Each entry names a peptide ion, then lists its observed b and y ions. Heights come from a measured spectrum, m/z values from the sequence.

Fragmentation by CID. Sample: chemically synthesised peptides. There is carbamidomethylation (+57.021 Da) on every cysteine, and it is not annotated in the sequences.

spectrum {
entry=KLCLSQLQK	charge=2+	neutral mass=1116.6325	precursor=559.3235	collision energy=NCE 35
| m/z | intensité | attribution |
| ----- | ----- | ----- |
| 876.461 | 100 | y7 |
| 989.545 | 89 | y8 |
| 716.430 | 53 | y6 |
| 971.534 | 46 | b8 |
| 843.476 | 34 | b7 |
| 603.346 | 30 | y5 |
| 730.392 | 24 | b6 |
| 365.699 | 22 | b6(2+) |
| 515.301 | 22 | b4 |
| 402.217 | 16 | b3 |
| 242.186 | 11 | b2 |
| 495.276 | 11 | y8(2+) |
| 516.314 | 11 | y4 |
| 258.154 | 10 | b4(2+) |
| 275.171 | 10 | y2 |
| 388.255 | 10 | y3 |
| 602.333 | 10 | b5 |
| 422.241 | 4 | b7(2+) |
| 486.271 | 4 | b8(2+) |
| 301.670 | 3 | b5(2+) |
| 438.734 | 3 | y7(2+) |
| 258.661 | 2 | y4(2+) |
}

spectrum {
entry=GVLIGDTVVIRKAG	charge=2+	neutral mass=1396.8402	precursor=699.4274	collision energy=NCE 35
| m/z | intensité | attribution |
| ----- | ----- | ----- |
| 1015.589 | 100 | y10 |
| 661.911 | 74 | b13(2+) |
| 843.541 | 67 | y8 |
| 621.382 | 66 | y12(2+) |
| 643.425 | 61 | y6 |
| 564.840 | 57 | y11(2+) |
| 270.181 | 28 | b3 |
| 431.272 | 26 | y4 |
| 670.917 | 26 | y13(2+) |
| 958.568 | 25 | y9 |
| 544.357 | 23 | y5 |
| 742.493 | 21 | y7 |
| 1128.674 | 21 | y11 |
| 555.314 | 20 | b6 |
| 508.298 | 19 | y10(2+) |
| 1123.683 | 12 | b11 |
| 854.498 | 11 | b9 |
| 967.582 | 11 | b10 |
| 383.265 | 10 | b4 |
| 656.361 | 10 | b7 |
| 755.430 | 8 | b8 |
| 422.274 | 6 | y8(2+) |
| 440.287 | 6 | b5 |
| 479.788 | 6 | y9(2+) |
| 626.393 | 6 | b12(2+) |
| 275.171 | 5 | y3 |
| 1241.758 | 4 | y12 |
| 371.750 | 3 | y7(2+) |
| 562.345 | 3 | b11(2+) |
}

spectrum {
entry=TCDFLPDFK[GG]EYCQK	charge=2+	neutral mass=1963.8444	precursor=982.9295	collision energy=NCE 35
| m/z | intensité | attribution |
| ----- | ----- | ----- |
| 1328.594 | 100 | y9 |
| 637.265 | 11 | b5 |
| 1116.514 | 9 | y7 |
| 664.801 | 8 | y9(2+) |
| 1441.678 | 8 | y10 |
| 377.113 | 7 | b3 |
| 727.308 | 6 | y5 |
| 524.181 | 5 | b4 |
| 598.265 | 5 | y4 |
| 852.390 | 5 | y12(2+) |
| 969.446 | 4 | y6 |
| 619.779 | 3 | b9(2+) |
| 1231.541 | 3 | y8 |
| 1238.551 | 3 | b9 |
| 435.202 | 2 | y3 |
| 721.343 | 2 | y10(2+) |
| 794.877 | 2 | y11(2+) |
| 1367.594 | 2 | b10 |
| 1588.746 | 2 | y11 |
| 1703.773 | 2 | y12 |
| 849.345 | 1 | b7 |
| 932.406 | 1 | y13(2+) |
| 1530.657 | 1 | b11 |
}

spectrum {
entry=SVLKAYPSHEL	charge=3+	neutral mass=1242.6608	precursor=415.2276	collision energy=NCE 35
| m/z | intensité | attribution |
| ----- | ----- | ----- |
| 529.287 | 100 | y9(2+) |
| 408.698 | 42 | y7(2+) |
| 556.790 | 24 | b10(2+) |
| 291.648 | 17 | y5(2+) |
| 187.108 | 16 | b2 |
| 582.288 | 15 | y5 |
| 331.697 | 6 | b6(2+) |
| 662.387 | 6 | b6 |
| 380.224 | 3 | b7(2+) |
| 398.203 | 3 | y3 |
| 472.745 | 3 | y8(2+) |
| 485.235 | 3 | y4 |
| 499.324 | 3 | b5 |
| 214.647 | 2 | b4(2+) |
| 373.179 | 2 | y6(2+) |
| 492.269 | 2 | b9(2+) |
| 578.822 | 2 | y10(2+) |
| 132.102 | 1 | y1 |
| 243.121 | 1 | y4(2+) |
| 300.192 | 1 | b3 |
| 816.389 | 1 | y7 |
}

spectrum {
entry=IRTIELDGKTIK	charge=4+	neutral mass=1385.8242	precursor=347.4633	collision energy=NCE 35
| m/z | intensité | attribution |
| ----- | ----- | ----- |
| 452.261 | 100 | y8(2+) |
| 273.684 | 75 | y5(2+) |
| 387.740 | 47 | y7(2+) |
| 425.254 | 37 | y11(3+) |
| 421.243 | 19 | b7(2+) |
| 484.324 | 11 | b4 |
| 371.240 | 9 | b3 |
| 331.198 | 8 | y6(2+) |
| 613.367 | 8 | b5 |
| 270.192 | 7 | b2 |
| 307.187 | 7 | b5(2+) |
| 242.666 | 5 | b4(2+) |
| 373.220 | 4 | y10(3+) |
| 147.113 | 3 | y1 |
| 361.245 | 3 | y3 |
| 363.729 | 3 | b6(2+) |
| 546.361 | 3 | y5 |
| 130.602 | 2 | y2(2+) |
| 186.124 | 2 | b3(2+) |
| 258.829 | 2 | y7(3+) |
| 508.803 | 2 | y9(2+) |
| 661.388 | 2 | y6 |
| 301.843 | 1 | y8(3+) |
| 559.327 | 1 | y10(2+) |
| 564.325 | 1 | b10(2+) |
}

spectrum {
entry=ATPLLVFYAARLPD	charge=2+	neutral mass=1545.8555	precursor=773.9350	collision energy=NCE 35
| m/z | intensité | attribution |
| ----- | ----- | ----- |
| 1316.772 | 100 | b12 |
| 1203.688 | 49 | b11 |
| 602.348 | 36 | b11(2+) |
| 500.283 | 25 | y4 |
| 344.182 | 20 | y3 |
| 1047.587 | 20 | b10 |
| 231.098 | 19 | y2 |
| 571.320 | 13 | y5 |
| 687.893 | 13 | y12(2+) |
| 952.489 | 10 | y8 |
| 976.550 | 9 | b9 |
| 642.357 | 8 | y6 |
| 707.416 | 7 | b13(2+) |
| 805.420 | 7 | y7 |
| 595.381 | 6 | b6 |
| 1051.557 | 6 | y9 |
| 742.450 | 5 | b7 |
| 905.513 | 5 | b8 |
| 658.890 | 4 | b12(2+) |
| 496.313 | 3 | b5 |
| 1164.641 | 1 | y10 |
}

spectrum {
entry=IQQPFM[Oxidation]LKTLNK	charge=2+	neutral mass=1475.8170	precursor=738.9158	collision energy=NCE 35
| m/z | intensité | attribution |
| ----- | ----- | ----- |
| 1107.623 | 100 | y9 |
| 1235.682 | 22 | y10 |
| 608.842 | 18 | b10(2+) |
| 370.208 | 16 | b3 |
| 716.466 | 13 | y6 |
| 475.287 | 12 | y4 |
| 618.344 | 12 | y10(2+) |
| 242.150 | 11 | b2 |
| 682.374 | 10 | y11(2+) |
| 1216.676 | 10 | b10 |
| 603.382 | 8 | y5 |
| 874.449 | 6 | b7 |
| 261.156 | 5 | y2 |
| 554.315 | 4 | y9(2+) |
| 665.863 | 4 | b11(2+) |
| 761.365 | 4 | b6 |
| 1002.544 | 4 | b8 |
| 1103.592 | 4 | b9 |
| 1330.719 | 4 | b11 |
| 374.240 | 3 | y3 |
| 863.502 | 3 | y7 |
| 1010.570 | 3 | y8 |
| 505.789 | 2 | y8(2+) |
| 614.330 | 2 | b5 |
}

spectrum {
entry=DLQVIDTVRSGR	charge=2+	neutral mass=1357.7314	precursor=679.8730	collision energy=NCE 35
| m/z | intensité | attribution |
| ----- | ----- | ----- |
| 622.359 | 100 | y11(2+) |
| 338.198 | 23 | y6(2+) |
| 357.177 | 10 | b3 |
| 456.245 | 9 | b4 |
| 565.817 | 5 | y10(2+) |
| 319.172 | 4 | y3 |
| 501.788 | 4 | y9(2+) |
| 790.417 | 4 | y7 |
| 903.501 | 4 | y8 |
| 229.118 | 3 | b2 |
| 569.329 | 3 | b5 |
| 452.254 | 2 | y8(2+) |
| 1002.569 | 2 | y9 |
| 1040.573 | 2 | b9 |
| 1184.627 | 2 | b11 |
| 395.712 | 1 | y7(2+) |
| 475.274 | 1 | y4 |
| 574.342 | 1 | y5 |
}

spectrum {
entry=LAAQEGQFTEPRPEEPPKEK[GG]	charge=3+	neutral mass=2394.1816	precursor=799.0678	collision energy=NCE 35
| m/z | intensité | attribution |
| ----- | ----- | ----- |
| 660.849 | 100 | y10(2+) |
| 941.968 | 36 | y15(2+) |
| 775.894 | 27 | y12(2+) |
| 1006.490 | 22 | y16(2+) |
| 1106.037 | 18 | y18(2+) |
| 849.428 | 16 | y13(2+) |
| 725.370 | 15 | y11(2+) |
| 1070.519 | 11 | y17(2+) |
| 712.399 | 9 | y5 |
| 1075.505 | 9 | b10 |
| 513.267 | 5 | b5 |
| 913.458 | 4 | y14(2+) |
| 698.347 | 3 | b7 |
| 713.360 | 3 | b13(2+) |
| 842.402 | 3 | b15(2+) |
| 845.415 | 3 | b8 |
| 946.463 | 3 | b9 |
| 1067.537 | 3 | y8 |
| 1141.556 | 3 | y19(2+) |
| 384.224 | 2 | b4 |
| 612.323 | 2 | y9(2+) |
| 664.833 | 2 | b12(2+) |
| 777.881 | 2 | b14(2+) |
| 841.441 | 2 | y6 |
| 256.166 | 1 | b3 |
| 534.272 | 1 | y8(2+) |
| 570.288 | 1 | b6 |
| 1320.691 | 1 | y10 |
}